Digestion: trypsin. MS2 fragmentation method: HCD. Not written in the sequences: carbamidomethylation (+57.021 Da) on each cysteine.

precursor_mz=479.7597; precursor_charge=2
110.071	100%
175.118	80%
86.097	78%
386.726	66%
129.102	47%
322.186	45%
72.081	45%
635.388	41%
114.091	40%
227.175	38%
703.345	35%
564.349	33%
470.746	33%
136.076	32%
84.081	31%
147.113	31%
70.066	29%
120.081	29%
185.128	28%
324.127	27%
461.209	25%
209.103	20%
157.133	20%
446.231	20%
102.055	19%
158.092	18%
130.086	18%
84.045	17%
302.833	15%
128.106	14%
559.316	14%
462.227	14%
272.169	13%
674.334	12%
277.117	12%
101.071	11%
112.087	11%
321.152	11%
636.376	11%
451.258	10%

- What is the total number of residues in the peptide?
  It has 8 residues.

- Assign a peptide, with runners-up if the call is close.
  #1 DAHALIYR: high, 99%

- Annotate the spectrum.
  86.097 imm L/I | 110.071 imm H | 112.087 imm R-NH3 | 136.076 imm Y | 157.133 int(AL-CO) | 158.092 y1-NH3 | 175.118 y1 | 185.128 int(AL) | 209.103 int(AH) | 227.175 int(LI) | 321.152 y2-NH3 | 322.186 int(HAL) | 324.127 b3 | 386.726 y6 2+ | 451.258 y3 | 470.746 p-H2O 2+ | 564.349 y4 | 635.388 y5